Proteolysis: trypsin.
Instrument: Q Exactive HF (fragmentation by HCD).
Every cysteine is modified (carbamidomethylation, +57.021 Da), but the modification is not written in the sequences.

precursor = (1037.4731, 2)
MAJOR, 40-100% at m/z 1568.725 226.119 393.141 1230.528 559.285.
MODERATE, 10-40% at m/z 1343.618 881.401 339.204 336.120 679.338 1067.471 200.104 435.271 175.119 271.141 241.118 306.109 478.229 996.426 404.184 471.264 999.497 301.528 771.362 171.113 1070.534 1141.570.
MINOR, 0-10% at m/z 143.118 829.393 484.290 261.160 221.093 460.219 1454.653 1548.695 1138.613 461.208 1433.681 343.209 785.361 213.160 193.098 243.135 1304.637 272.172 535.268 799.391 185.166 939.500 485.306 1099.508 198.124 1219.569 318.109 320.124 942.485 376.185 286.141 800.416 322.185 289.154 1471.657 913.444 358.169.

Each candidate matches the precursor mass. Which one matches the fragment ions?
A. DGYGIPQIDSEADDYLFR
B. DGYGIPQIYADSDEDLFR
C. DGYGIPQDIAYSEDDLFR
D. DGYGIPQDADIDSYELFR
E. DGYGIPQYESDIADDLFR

Which one? B, DGYGIPQIYADSDEDLFR.

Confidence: secure
Marked peaks: 143.12 int. GI-CO | 171.11 int. GI | 175.12 y1 | 193.10 int. GY-CO | 198.12 int. PQ-CO | 221.09 int. GY | 226.12 int. PQ | 261.16 int. LF | 318.11 b3-H2O | 322.19 y2 | 336.12 b3 | 339.20 int. IPQ | 376.19 int. DLF | 393.14 b4 | 435.27 y3 | 679.34 y5 | 881.40 y7 | 996.43 y8 | 1067.47 y9 | 1230.53 y10 | 1343.62 y11 | 1454.65 y12-NH3 | 1471.66 y12 | 1568.73 y13